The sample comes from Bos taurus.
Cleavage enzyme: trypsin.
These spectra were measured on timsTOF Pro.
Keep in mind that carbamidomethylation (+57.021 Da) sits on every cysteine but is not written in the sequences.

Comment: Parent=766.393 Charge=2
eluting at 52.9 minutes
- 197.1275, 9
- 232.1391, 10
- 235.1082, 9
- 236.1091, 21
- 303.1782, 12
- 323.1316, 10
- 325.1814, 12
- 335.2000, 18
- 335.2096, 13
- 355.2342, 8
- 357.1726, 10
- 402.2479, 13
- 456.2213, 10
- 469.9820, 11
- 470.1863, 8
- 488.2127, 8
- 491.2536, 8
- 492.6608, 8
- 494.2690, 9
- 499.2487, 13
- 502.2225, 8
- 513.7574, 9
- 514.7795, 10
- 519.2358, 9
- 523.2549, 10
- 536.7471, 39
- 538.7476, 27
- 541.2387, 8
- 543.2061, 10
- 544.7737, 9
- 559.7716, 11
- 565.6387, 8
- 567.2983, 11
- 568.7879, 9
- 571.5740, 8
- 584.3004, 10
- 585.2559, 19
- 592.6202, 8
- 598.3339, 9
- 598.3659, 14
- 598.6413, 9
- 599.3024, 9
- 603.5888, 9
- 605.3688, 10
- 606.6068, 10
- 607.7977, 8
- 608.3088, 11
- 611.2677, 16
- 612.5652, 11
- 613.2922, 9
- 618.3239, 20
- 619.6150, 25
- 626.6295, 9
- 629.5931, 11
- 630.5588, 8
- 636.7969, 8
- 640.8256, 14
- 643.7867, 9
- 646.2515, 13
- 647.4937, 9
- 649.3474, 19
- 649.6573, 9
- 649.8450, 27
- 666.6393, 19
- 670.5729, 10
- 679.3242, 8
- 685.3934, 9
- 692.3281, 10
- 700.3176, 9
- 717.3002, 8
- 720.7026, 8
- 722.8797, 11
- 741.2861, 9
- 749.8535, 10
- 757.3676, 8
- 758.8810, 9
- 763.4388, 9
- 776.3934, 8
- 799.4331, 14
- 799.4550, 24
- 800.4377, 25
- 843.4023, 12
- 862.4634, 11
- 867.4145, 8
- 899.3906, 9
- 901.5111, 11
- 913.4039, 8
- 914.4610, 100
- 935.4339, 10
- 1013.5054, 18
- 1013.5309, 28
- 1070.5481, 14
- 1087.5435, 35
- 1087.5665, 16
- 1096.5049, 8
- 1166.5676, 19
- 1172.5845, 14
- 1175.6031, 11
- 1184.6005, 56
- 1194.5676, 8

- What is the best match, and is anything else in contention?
  1. SFIGNVDNSPVVAGR | almost certain

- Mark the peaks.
  232.14 = y2, 235.11 = b2, 303.18 = y3, 402.25 = y4, 502.22 = b5-NH3, 584.30 = y12-NH3²⁺, 598.37 = y6, 618.32 = b6, 640.83 = y13-NH3²⁺, 649.35 = y13²⁺, 649.85 = y13²⁺ 13C, 685.39 = y7, 722.88 = y14²⁺, 799.43 = y8, 914.46 = y9, 1013.53 = y10, 1184.60 = y12

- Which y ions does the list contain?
  y2, y3, y4, y6, y7, y8, y9, y10, y12, y13 and y14.